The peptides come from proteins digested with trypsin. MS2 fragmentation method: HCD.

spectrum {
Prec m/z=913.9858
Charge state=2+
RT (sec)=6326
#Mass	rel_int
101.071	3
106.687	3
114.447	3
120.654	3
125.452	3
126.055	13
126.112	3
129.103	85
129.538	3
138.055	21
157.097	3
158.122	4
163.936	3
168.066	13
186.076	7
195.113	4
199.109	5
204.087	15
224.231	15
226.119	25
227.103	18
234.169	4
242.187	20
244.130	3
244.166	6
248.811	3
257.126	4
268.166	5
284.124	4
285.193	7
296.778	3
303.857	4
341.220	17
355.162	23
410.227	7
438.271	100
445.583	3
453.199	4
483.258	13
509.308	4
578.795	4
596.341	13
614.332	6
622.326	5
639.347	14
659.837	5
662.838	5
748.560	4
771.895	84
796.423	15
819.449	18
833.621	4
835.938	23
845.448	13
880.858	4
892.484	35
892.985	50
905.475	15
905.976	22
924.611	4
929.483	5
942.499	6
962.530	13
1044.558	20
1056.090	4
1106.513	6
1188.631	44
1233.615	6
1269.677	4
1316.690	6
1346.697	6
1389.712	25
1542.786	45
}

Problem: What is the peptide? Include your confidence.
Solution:
#1 (+43.01)-LKPEGAPEPEGVAAPPPK 99%

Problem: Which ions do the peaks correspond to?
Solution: 129.103 is a(1); 157.097 is b(1); 195.113 is PP internal; 199.109 is PE-28 internal; 226.119 is GAP internal; 227.103 is PE internal; 244.166 is y(2); 268.166 is b(2)-17; 284.124 is PEG internal; 285.193 is b(2); 341.220 is y(3); 355.162 is PEGA internal; 438.271 is y(4); 453.199 is PEPE internal; 509.308 is y(5); 622.326 is b(6)-17; 639.347 is b(6); 659.837 is b(13)^2; 771.895 is y(16)^2; 835.938 is y(17)^2; 905.475 is parent-17^2; 905.976 is parent-17^2 13C; 962.530 is y(10); 1188.631 is y(12); 1316.690 is y(14); 1389.712 is b(14); 1542.786 is y(16)

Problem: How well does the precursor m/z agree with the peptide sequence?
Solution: m/z (calc) = 913.9860; error = -0.2 ppm.

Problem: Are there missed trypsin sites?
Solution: Missed sites: 0.

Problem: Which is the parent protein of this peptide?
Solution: Phosphatidylinositol 3,4,5-trisphosphate 5-phosphatase 2 (INPPL1, O15357), residues 961 to 978.